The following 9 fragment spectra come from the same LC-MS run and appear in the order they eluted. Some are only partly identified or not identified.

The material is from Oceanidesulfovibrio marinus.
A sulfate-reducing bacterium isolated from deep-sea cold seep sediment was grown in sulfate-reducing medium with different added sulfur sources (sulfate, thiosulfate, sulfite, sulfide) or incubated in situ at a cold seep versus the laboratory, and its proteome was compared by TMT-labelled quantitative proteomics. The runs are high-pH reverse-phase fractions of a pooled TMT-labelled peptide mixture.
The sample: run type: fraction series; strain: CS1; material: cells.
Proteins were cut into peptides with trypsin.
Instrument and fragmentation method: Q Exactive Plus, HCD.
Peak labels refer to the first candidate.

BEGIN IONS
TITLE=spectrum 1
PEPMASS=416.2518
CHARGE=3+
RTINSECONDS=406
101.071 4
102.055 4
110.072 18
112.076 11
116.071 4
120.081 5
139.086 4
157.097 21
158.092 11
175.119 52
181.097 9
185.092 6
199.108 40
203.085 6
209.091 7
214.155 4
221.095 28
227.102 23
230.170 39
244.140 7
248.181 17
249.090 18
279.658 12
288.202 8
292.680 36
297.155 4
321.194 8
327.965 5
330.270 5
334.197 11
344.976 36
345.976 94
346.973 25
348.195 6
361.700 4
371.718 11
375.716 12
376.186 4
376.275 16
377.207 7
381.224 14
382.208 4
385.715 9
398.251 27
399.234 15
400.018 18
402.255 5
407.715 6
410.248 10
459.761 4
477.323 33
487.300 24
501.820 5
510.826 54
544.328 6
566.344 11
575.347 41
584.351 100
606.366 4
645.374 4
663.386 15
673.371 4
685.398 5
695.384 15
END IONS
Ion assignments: nothing assigned
Top hit: not identified

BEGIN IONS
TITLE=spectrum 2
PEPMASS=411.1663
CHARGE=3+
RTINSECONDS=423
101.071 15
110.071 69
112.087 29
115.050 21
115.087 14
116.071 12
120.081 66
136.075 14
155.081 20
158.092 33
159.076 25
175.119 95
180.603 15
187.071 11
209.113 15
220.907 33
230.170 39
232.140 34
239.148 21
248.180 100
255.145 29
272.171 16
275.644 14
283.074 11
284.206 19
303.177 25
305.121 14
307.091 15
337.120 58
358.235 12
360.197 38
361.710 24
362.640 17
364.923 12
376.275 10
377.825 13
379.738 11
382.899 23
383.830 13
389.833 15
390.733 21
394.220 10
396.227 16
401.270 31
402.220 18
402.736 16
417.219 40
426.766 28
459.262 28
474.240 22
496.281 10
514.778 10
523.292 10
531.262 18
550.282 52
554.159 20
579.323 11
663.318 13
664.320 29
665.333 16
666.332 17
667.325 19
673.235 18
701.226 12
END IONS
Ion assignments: nothing assigned
Top hit: unassigned

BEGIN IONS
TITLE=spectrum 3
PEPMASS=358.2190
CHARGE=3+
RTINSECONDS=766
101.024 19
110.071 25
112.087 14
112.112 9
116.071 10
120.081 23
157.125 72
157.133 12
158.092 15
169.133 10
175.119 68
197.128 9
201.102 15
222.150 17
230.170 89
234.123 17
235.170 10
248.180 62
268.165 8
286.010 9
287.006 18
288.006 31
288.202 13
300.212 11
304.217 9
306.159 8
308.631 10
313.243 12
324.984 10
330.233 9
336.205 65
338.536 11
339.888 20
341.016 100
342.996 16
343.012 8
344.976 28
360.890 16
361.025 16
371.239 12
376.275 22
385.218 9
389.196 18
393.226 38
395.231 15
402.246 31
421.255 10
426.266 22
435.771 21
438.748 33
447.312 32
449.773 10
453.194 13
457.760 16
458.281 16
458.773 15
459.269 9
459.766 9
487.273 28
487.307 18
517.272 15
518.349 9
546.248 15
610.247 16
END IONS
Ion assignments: 175.12 [y1 +R]; 288.20 [y2 +L]; 402.25 [y3 +N]; 517.27 [y4 +D]; 222.15 [b2(2+) +[+229.1629]-GR]; 336.21 [b4(2+) +LD]; 393.23 [b5(2+) +N]; 449.77 [b6(2+) +L]; 158.09 [y1-NH3]; 385.22 [y3-NH3]; 426.27 [b2-NH3]; 112.09 [imm(R-NH3)]; 230.17 [cleaved tag]
Top hit: [+229.1629]-GRLDNLR
Chance of being right: 0.85
Other possibilities: another sequence or form (prob. 0.15)
Modifications: a TMT 6/10/11-plex tag on the N-terminus | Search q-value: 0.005

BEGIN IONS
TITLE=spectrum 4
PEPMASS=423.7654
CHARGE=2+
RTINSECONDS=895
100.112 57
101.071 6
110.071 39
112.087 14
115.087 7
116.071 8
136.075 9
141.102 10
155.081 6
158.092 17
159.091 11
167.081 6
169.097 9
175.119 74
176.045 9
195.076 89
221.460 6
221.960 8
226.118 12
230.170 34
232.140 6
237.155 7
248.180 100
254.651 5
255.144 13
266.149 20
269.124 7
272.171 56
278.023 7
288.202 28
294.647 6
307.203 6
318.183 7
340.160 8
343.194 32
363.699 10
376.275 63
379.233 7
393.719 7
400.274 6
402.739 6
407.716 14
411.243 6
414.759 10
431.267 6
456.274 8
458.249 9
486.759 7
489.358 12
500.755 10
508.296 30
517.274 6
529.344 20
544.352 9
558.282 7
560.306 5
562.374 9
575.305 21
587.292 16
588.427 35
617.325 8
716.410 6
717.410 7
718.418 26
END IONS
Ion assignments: nothing assigned
Top hit: unassigned

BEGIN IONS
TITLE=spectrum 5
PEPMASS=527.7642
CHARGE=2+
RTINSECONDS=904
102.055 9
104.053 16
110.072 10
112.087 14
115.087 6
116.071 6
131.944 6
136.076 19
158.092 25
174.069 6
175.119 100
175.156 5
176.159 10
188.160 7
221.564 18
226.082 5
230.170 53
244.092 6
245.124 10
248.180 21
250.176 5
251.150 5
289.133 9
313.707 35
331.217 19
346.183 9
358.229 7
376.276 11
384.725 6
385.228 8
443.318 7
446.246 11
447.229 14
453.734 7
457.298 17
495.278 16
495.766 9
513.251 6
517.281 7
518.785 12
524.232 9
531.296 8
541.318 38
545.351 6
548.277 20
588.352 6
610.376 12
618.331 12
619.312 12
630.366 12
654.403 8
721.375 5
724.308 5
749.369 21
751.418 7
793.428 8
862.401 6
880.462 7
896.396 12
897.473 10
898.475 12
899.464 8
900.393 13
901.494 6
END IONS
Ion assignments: 175.12 [y1 +R]; 524.23 [y4 +SMM]; 724.31 [y6 +AE]; 331.22 [b1 +[+229.1629]-T]; 531.30 [b3 +AE]; 618.33 [b4 +S]; 749.37 [b5 +M]; 158.09 [y1-NH3]; 289.13 [y2-NH3]; 862.40 [b6-H2O]; 721.38 [a5]; 102.06 [imm(E)]; 104.05 [imm(M)]; 112.09 [imm(R-NH3)]; 230.17 [cleaved tag]
Top hit: [+229.1629]-TAESMMR
Chance of being right: 0.70
Other possibilities: another sequence or form (prob. 0.30)
Probably co-isolated: [+229.1629]-TEGIYSR, charge 2, m/z 527.79; its peaks: 517.28 [b3]; 630.37 [b4]; 793.43 [b5]; 880.46 [b6]

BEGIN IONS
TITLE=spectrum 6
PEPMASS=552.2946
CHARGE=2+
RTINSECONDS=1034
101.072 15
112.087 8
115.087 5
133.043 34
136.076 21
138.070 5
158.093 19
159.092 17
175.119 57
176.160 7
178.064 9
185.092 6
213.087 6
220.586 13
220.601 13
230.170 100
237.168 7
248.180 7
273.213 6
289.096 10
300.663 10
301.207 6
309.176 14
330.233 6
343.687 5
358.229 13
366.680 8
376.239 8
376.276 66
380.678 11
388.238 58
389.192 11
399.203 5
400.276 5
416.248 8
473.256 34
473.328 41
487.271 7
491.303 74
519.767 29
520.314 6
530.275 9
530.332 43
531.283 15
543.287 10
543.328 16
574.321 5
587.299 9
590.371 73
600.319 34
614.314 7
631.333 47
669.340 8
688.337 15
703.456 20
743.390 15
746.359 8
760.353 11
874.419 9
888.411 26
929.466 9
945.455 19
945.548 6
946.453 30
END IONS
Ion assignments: 175.12 [y1 +R]; 473.26 [y5]; 530.28 [y6 +G]; 688.34 [y8 +GT]; 416.25 [b1 +[+229.1629]-W]; 574.32 [b3 +GT]; 631.33 [b4 +G]; 929.47 [b8]; 158.09 [y1-NH3]; 543.29 [precursor-H2O(2+)]; 112.09 [imm(R-NH3)]; 159.09 [imm(W)]; 230.17 [cleaved tag]
Top hit: [+229.1629]-WGTGPGGSR
Chance of being right: 0.50
Other possibilities: another sequence or form (prob. 0.50)

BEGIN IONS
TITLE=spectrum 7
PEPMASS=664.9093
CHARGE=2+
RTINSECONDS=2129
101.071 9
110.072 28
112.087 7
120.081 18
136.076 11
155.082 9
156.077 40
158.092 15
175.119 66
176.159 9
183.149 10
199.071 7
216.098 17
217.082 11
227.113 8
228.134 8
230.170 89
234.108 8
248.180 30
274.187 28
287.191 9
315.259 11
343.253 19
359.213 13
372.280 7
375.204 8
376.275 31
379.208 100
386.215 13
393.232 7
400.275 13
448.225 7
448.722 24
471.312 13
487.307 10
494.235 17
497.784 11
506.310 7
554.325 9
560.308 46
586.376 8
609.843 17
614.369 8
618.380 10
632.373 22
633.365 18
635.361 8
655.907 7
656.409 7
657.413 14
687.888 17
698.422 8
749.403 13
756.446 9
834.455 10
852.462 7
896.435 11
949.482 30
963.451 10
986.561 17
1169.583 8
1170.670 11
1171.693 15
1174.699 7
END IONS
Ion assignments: 175.12 [y1 +R]; 986.56 [y10]; 343.25 [b1 +[+229.1629]-L]; 487.31 [b3 +SG]; 586.38 [b4 +V]; 657.41 [b5 +A]; 158.09 [y1-NH3]; 315.26 [a1]; 655.91 [precursor-H2O(2+)]; 112.09 [imm(R-NH3)]; 230.17 [cleaved tag]; 656.41 [precursor-H2O(2+) 13C]
Top hit: [+229.1629]-LSGVAPITVSR
Chance of being right: 0.75
Other possibilities: another sequence or form (prob. 0.25)

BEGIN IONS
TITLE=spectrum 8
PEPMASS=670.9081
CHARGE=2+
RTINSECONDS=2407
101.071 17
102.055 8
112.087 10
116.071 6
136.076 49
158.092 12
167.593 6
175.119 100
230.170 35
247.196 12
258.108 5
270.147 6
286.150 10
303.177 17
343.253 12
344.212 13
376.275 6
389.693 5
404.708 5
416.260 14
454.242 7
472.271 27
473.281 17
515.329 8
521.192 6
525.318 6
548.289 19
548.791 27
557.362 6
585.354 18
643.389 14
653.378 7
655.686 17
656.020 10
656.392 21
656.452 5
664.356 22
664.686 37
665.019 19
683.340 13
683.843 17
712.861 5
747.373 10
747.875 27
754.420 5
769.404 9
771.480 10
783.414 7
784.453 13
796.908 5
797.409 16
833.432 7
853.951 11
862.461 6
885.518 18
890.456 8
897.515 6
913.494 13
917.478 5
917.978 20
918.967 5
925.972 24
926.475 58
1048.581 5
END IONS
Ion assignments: 175.12 [y1 +R]; 303.18 [y2 +Q]; 473.28 [y4 +AV]; 897.52 [y8]; 343.25 [b1 +[+229.1629]-L]; 158.09 [y1-NH3]; 286.15 [y2-NH3]; 101.07 [imm(Q)]; 112.09 [imm(R-NH3)]; 230.17 [cleaved tag]
Top hit: [+229.1629]-LTPVLDAVQR
Chance of being right: 0.75
Other possibilities: another sequence or form (prob. 0.25)

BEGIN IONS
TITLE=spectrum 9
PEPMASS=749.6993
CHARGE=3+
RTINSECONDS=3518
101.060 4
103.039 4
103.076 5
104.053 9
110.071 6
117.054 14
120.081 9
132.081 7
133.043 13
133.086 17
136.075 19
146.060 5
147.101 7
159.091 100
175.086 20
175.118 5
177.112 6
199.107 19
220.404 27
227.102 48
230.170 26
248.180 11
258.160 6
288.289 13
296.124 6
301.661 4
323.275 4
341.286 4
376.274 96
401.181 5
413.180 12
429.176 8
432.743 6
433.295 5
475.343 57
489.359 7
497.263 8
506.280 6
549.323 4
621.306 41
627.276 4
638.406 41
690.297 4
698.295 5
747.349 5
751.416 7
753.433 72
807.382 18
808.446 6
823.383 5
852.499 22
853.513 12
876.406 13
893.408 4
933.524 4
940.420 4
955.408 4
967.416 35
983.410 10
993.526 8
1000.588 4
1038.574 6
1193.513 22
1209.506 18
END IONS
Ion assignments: nothing assigned
Top hit: no reliable match